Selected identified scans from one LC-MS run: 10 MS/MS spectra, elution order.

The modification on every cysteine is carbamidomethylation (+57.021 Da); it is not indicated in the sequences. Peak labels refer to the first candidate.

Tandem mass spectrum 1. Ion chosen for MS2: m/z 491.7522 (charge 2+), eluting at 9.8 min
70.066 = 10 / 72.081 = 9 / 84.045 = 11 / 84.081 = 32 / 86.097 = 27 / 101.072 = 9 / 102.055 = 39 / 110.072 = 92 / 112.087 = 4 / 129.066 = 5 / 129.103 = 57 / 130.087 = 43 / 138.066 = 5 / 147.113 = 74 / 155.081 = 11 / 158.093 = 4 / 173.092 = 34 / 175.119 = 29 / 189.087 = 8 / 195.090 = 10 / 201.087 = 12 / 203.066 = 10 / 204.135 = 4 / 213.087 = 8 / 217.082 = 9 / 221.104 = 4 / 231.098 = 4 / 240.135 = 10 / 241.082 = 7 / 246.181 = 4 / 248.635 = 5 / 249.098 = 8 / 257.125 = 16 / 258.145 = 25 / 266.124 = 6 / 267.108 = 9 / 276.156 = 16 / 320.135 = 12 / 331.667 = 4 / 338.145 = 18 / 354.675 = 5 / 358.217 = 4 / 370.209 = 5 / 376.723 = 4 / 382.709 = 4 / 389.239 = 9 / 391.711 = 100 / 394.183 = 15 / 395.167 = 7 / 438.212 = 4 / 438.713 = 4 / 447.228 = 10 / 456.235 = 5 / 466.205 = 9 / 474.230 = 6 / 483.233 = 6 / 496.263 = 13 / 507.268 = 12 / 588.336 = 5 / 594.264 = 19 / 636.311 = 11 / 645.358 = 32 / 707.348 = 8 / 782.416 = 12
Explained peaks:
147.113  y1
276.156  y2
389.239  y3
588.336  y5
395.167  b3
466.205  b4
594.264  b5
707.348  b6
129.103  y1-H2O
130.087  y1-NH3
258.145  y2-H2O
241.082  b2-NH3
102.055  a1
438.212  a4
84.045  immonium E-H2O
84.081  immonium K-NH3
86.097  immonium L/I
101.072  immonium Q
110.072  immonium H
Rank 1: EQHAQLEK (0.98)

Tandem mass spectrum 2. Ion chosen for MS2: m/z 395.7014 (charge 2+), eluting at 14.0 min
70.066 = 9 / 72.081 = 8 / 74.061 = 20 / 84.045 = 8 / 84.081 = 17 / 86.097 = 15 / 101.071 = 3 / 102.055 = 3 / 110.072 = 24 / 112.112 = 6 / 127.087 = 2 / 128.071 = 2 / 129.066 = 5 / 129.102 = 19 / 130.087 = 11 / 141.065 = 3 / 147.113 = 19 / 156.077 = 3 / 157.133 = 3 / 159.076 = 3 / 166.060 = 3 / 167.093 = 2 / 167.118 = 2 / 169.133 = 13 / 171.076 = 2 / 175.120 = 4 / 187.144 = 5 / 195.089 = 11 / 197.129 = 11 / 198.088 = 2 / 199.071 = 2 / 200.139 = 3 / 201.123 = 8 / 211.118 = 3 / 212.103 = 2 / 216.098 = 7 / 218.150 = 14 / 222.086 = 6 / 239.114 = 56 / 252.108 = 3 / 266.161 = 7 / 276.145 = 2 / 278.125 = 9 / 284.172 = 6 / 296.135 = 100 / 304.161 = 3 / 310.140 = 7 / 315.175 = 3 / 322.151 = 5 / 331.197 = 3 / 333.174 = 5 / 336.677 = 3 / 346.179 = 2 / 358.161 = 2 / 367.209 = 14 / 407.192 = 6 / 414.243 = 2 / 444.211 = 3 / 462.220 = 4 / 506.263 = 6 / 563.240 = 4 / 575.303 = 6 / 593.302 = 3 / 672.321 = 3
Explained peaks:
147.113  y1
218.150  y2
333.174  y3
462.220  y4
575.303  y5
216.098  b2
129.102  y1-H2O
130.087  y1-NH3
200.139  y2-H2O
201.123  y2-NH3
444.211  y4-H2O
672.321  y6-NH3
198.088  b2-H2O
199.071  b2-NH3
74.061  a1
358.161  internal LED
84.045  immonium E-H2O
84.081  immonium K-NH3
86.097  immonium L/I
102.055  immonium E
Rank 1: TNLEDAK (0.99)

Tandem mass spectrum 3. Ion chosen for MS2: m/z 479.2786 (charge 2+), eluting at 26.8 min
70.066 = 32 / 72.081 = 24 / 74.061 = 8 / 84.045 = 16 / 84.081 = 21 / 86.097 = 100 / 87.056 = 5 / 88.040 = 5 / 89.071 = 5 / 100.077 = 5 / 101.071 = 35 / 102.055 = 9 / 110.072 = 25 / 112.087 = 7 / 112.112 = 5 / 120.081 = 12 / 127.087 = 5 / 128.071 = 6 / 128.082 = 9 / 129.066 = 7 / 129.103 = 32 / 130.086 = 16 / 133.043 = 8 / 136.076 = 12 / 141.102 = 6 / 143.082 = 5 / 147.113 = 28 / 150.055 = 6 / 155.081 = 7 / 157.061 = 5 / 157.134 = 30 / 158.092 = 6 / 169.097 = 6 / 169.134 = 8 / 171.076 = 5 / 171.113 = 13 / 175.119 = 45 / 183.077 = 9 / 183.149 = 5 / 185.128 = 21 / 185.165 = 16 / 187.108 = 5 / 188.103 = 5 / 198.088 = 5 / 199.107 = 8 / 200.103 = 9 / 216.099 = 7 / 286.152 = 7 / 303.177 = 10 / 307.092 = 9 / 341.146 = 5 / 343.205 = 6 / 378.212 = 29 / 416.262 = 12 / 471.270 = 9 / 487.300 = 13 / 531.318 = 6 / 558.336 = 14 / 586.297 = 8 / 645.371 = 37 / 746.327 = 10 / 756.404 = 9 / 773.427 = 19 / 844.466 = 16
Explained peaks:
175.119  y1
303.177  y2
416.262  y3
487.300  y4
558.336  y5
645.371  y6
773.427  y7
844.466  y8
185.128  b2
158.092  y1-NH3
286.152  y2-NH3
756.404  y7-NH3
378.212  y7-H2O^2
157.134  a2
143.082  internal AA
188.103  internal QS-CO
198.088  internal QS-H2O
200.103  internal AQ
216.099  internal QS
84.045  immonium Q-NH3
86.097  immonium L/I
101.071  immonium Q
112.087  immonium R-NH3
Rank 1: IAQSAAIQR (0.99)

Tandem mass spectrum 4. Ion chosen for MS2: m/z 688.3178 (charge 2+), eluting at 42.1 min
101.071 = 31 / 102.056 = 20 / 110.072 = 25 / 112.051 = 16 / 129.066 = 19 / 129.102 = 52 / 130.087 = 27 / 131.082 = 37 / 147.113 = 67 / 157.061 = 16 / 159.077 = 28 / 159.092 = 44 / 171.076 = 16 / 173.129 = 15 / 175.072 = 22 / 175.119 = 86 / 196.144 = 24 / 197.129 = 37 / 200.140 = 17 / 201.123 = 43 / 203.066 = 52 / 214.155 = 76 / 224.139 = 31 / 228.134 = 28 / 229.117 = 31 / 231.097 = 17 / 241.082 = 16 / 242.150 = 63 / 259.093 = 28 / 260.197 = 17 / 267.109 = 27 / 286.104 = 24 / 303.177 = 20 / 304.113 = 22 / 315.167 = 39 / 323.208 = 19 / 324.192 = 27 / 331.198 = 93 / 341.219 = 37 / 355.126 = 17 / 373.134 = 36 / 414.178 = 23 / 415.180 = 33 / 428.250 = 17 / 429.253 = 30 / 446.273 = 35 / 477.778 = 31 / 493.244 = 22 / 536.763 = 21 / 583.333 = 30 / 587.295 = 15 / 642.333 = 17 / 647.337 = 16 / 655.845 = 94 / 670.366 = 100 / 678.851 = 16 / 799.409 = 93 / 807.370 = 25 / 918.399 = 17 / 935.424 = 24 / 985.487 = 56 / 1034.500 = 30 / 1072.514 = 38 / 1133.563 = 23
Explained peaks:
175.119  y1
446.273  y4
583.333  y5
670.366  y6
799.409  y7
985.487  y8
493.244  y8^2
1072.514  y9
536.763  y9^2
587.295  y10^2
203.066  b2
304.113  b3
429.253  y4-NH3
286.104  b3-H2O
373.134  b4-H2O
175.072  a2
102.056  immonium E
110.072  immonium H
159.092  immonium W
Rank 1: SDTSWESHSAIR (0.99)

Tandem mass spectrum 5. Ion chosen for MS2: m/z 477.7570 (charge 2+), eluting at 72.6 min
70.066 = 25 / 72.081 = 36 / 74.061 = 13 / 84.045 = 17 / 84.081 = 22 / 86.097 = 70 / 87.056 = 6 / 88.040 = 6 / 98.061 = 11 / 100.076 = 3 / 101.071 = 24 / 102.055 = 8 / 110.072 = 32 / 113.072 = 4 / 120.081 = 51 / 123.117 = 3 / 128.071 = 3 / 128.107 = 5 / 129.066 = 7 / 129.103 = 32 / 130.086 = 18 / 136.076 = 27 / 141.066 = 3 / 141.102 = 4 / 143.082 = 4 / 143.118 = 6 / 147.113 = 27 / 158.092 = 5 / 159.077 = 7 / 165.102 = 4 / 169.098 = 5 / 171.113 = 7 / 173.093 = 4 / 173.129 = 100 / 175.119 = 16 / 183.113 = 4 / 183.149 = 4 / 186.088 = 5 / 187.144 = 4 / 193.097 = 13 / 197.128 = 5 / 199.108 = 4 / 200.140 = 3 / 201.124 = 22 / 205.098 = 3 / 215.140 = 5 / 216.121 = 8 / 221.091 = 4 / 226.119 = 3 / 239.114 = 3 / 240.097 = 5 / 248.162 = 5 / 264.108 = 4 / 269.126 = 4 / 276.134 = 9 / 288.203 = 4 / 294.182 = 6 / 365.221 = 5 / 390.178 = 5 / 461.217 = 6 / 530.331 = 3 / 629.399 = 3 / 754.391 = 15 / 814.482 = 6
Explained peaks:
147.113  y1
294.182  y2
365.221  y3
754.391  y6
201.124  b2
129.103  y1-H2O
130.086  y1-NH3
183.113  b2-H2O
74.061  a1
173.129  a2
390.178  internal FQN
461.217  internal FQNA
72.081  immonium V
84.045  immonium Q-NH3
84.081  immonium K-NH3
87.056  immonium N
101.071  immonium Q
120.081  immonium F
Rank 1: TVFQNAFK (0.90)

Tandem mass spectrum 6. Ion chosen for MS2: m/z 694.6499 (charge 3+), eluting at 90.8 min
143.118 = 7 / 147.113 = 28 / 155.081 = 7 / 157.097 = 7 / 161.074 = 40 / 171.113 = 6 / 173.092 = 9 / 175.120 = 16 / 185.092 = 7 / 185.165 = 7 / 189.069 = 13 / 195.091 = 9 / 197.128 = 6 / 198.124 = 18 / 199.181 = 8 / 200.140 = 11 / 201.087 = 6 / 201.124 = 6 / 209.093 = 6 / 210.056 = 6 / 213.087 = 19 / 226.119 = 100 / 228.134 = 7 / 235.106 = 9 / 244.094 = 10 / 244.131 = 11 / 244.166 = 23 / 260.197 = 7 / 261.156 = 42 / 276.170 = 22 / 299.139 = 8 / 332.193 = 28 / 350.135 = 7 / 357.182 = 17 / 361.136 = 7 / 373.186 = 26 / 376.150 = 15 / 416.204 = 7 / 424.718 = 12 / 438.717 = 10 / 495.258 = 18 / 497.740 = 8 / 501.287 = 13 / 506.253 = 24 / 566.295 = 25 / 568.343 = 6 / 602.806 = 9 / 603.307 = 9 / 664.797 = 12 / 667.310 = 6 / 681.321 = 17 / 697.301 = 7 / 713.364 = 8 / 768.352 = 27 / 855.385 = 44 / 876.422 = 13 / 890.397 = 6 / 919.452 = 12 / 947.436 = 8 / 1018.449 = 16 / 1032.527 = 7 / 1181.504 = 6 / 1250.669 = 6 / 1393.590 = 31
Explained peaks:
147.113  y1
261.156  y2
332.193  y3
495.258  y4
566.295  y5
681.321  y6
768.352  y7
855.385  y8
1018.449  y9
1181.504  y10
1393.590  y12
697.301  y12^2
947.436  y16^2
189.069  b2
244.131  y2-NH3
890.397  y15-NH3^2
161.074  a2
350.135  internal DAY
361.136  internal SSDA
373.186  internal PQF
376.150  internal PDY
713.364  internal PQFKPD
Rank 1: GMPQFKPDYYSSDAYANK (0.99)

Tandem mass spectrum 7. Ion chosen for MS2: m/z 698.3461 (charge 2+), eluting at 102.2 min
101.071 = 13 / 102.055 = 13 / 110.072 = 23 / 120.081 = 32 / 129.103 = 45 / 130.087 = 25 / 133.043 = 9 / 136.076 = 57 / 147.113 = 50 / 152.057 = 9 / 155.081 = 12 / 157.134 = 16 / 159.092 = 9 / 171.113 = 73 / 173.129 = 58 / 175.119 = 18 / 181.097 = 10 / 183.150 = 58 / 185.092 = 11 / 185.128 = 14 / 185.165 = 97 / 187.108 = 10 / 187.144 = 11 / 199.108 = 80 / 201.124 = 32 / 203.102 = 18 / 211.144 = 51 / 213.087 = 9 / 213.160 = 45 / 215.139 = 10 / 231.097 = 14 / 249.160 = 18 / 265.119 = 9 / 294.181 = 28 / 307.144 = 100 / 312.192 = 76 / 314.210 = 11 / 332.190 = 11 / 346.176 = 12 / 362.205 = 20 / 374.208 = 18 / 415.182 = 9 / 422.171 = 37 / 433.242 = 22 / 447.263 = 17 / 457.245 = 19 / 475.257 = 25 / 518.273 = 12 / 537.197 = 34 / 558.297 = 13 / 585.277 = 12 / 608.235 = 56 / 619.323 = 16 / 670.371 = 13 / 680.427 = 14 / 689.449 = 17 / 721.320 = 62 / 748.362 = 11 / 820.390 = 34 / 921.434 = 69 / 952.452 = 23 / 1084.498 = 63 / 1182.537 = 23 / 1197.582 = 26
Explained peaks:
147.113  y1
307.144  y2
422.171  y3
537.197  y4
608.235  y5
721.320  y6
820.390  y7
921.434  y8
1084.498  y9
1197.582  y10
199.108  b2
312.192  b3
475.257  b4
129.103  y1-H2O
130.087  y1-NH3
181.097  b2-H2O
294.181  b3-H2O
457.245  b4-H2O
558.297  b5-H2O
171.113  a2
447.263  a4
157.134  internal LA-CO
173.129  internal TV-CO
183.150  internal PL-CO
185.128  internal LA
201.124  internal TV
211.144  internal PL
265.119  internal YT
374.208  internal PLY
415.182  internal LADD
133.043  immonium C(cam)
136.076  immonium Y
Rank 1: TPLYTVLADDCK (0.99)
Looks chimeric with: IVTEGFEWANTK (2+, m/z 697.85): b2 213.160, b3 314.210, y3 362.205, y4 433.242, y5 619.323, y6 748.362, y8 952.452, y10 1182.537

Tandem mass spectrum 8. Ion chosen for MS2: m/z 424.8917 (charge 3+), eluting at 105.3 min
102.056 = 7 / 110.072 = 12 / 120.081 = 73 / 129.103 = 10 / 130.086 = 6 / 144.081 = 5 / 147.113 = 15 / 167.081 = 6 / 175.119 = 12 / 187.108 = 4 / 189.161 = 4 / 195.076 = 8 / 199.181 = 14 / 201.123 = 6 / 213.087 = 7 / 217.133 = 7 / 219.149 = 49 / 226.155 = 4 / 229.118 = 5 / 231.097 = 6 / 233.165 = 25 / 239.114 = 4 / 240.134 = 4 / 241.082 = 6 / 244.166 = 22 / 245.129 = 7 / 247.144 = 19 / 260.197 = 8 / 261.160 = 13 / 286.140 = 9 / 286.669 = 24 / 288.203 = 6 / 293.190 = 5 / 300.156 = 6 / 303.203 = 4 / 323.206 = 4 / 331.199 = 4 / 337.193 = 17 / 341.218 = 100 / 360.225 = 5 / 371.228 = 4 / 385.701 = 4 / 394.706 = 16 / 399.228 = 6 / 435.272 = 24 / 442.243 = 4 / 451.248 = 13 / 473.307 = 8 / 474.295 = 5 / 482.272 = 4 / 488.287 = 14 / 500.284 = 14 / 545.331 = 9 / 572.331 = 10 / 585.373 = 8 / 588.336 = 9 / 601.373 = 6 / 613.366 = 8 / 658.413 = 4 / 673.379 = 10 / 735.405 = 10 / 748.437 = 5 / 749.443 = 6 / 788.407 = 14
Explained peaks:
175.119  y1
288.203  y2
435.272  y3
572.331  y4
286.669  y4^2
673.379  y5
337.193  y5^2
788.407  y6
394.706  y6^2
451.248  y7^2
385.701  y6-H2O^2
442.243  y7-H2O^2
241.082  b2-H2O
102.056  a1
231.097  a2
110.072  immonium H
120.081  immonium F
Rank 1: EELLDTHFLR (0.99)

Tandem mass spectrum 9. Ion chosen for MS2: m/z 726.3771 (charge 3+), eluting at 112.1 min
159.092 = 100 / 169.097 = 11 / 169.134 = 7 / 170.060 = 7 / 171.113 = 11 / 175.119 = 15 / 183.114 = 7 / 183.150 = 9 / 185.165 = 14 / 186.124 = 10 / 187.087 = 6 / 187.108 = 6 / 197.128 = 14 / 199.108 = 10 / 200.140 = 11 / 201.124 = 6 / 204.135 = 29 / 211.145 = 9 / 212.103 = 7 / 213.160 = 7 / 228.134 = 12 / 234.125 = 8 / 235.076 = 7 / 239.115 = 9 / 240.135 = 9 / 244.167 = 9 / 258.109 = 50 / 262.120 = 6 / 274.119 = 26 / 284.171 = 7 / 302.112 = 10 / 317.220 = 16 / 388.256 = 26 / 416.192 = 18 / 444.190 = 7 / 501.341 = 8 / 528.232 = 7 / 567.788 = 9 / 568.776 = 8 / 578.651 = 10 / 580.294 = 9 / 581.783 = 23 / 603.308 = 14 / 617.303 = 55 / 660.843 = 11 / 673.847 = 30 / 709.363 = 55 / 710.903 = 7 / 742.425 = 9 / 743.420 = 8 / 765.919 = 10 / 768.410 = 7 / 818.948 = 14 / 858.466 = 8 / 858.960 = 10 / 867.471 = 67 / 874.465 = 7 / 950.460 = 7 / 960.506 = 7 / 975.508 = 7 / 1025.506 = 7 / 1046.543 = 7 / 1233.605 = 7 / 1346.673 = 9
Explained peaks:
204.135  y2
317.220  y3
388.256  y4
501.341  y5
710.903  y13^2
818.948  y15^2
867.471  y16^2
960.506  y17^2
258.109  b3
444.190  b4
186.124  y2-H2O
187.108  y2-NH3
858.466  y16-H2O^2
858.960  y16-NH3^2
416.192  a4
528.232  internal PTDVD
159.092  immonium W
Rank 1: AADWPTDVDNRINHAIAIGK (0.90)

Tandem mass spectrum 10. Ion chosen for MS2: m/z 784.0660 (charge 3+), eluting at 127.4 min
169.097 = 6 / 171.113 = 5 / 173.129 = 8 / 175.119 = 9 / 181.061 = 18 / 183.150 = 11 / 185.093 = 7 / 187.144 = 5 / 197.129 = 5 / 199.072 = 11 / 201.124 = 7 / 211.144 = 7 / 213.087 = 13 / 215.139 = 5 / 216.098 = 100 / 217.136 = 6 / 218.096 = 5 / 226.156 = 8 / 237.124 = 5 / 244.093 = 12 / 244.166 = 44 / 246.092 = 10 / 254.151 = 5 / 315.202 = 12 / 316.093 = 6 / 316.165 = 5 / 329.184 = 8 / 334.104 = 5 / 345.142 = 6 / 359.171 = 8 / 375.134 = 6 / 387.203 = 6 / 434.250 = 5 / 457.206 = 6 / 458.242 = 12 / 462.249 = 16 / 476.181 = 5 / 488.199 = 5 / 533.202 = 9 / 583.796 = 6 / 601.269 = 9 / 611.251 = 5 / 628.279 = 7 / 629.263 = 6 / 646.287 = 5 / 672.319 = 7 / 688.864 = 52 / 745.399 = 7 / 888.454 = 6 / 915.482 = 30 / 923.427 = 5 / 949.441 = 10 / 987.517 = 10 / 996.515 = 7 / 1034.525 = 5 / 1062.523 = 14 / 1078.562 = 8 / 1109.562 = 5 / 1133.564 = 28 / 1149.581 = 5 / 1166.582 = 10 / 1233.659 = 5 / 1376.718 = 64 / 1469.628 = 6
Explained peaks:
244.166  y2
315.202  y3
915.482  y8
458.242  y8^2
1109.562  y10
1166.582  y11
583.796  y11^2
1376.718  y13
688.864  y13^2
745.399  y14^2
216.098  b2
329.184  b3
226.156  y2-H2O
199.072  b2-NH3
169.097  internal AP
171.113  internal IG
183.150  internal IP-CO
211.144  internal IP
218.096  internal NM-CO
244.093  internal EN
246.092  internal NM
345.142  internal TEN
375.134  internal ENM
462.249  internal PIGGH
476.181  internal TENM
488.199  internal PQMM
672.319  internal PQMMIA
Rank 1: SQIGTENMIPIGGHPQMMIAPK (0.90)

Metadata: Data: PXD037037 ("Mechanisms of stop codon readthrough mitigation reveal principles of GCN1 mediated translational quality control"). The study's record names Caenorhabditis elegans and Homo sapiens. Digestion protease: trypsin. Fragment spectra were generated by HCD and measured on Q Exactive HF.